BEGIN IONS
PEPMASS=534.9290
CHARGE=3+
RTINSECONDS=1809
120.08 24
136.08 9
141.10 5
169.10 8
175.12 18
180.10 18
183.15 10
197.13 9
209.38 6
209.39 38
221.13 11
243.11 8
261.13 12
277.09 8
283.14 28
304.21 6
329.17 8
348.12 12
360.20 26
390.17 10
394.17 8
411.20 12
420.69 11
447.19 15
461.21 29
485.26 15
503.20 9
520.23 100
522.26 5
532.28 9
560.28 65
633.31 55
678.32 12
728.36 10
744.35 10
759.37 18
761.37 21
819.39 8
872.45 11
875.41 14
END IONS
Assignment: IM(ox)EAVPANQLC(cam)GQR [high, 99%]
Modified residues: oxidation on M2 and carbamidomethylation on C11
Calculated mass: 1601.7654 Da
Precursor mass error: -0.1 ppm
Intensity explained: 70%
Backbone bonds with an ion: 10 of 13
Taxon: Synechocystis sp.
Marked peaks:
- y1, 175.12
- y3, 360.20
- y4, 520.23
- y5, 633.31
- y6, 761.37
- y7, 875.41
- y9^2, 522.26
- b2, 261.13
- b3, 390.17
- b4, 461.21
- b5, 560.28
- b7, 728.36
- y4-NH3, 503.20
- y6-NH3, 744.35
- b2-CH4SO, 197.13
- a5, 532.28
- PA-CO internal, 141.10
- PA internal, 169.10
- NQ internal, 243.11
- M(ox)E internal, 277.09
- PAN internal, 283.14
- M(ox)EA internal, 348.12
- PANQ internal, 411.20
- M(ox)EAV internal, 447.19

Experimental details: The biological source of the sample is Synechocystis sp. PCC 6803 substr. GT-I. Experimental condition: strain: PCC 6803 substrain GT-I; material: cells; medium: BG-11; setting: turbidostat photobioreactor, artificial day-night light regime, 7% CO2. Proteins were digested with trypsin. Measured on Q Exactive HF (HCD).